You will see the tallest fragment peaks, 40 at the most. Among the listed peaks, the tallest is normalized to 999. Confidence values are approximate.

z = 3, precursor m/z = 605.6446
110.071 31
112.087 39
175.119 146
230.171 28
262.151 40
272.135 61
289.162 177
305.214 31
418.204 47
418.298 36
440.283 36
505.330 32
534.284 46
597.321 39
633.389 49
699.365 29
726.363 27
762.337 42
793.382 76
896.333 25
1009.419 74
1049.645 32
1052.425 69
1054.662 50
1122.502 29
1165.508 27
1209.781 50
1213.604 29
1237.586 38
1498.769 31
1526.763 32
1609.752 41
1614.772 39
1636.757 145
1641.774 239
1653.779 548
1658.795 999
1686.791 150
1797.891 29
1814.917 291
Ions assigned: 175.119: y1 | 289.162: y2 | 418.204: y3 | 762.337: y6 | 418.298: b1 | 505.330: b2 | 633.389: b3 | 1526.763: b11 | 272.135: y2-NH3 | 896.333: y7-NH3 | 1052.425: y9-NH3 | 1165.508: y10-NH3 | 1498.769: a11 | 1814.917: precursor | 112.087: Imm-R-NH3 | 305.214: cleaved tag
Assignment: (+304.21)-LSQIGVENTEENR and a sodium ion in place of a proton (+21.982 Da), position not fixed by the fragments (0.90)
Protein match: Fructose-bisphosphate aldolase C (Aldoc, P09117); Location: 44-56; Taxon: Rattus norvegicus

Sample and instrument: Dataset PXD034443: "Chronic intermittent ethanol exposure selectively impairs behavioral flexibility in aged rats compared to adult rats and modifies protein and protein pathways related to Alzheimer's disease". The sample was sourced from Rattus norvegicus. Digest: trypsin. Instrument used: Q Exactive HF.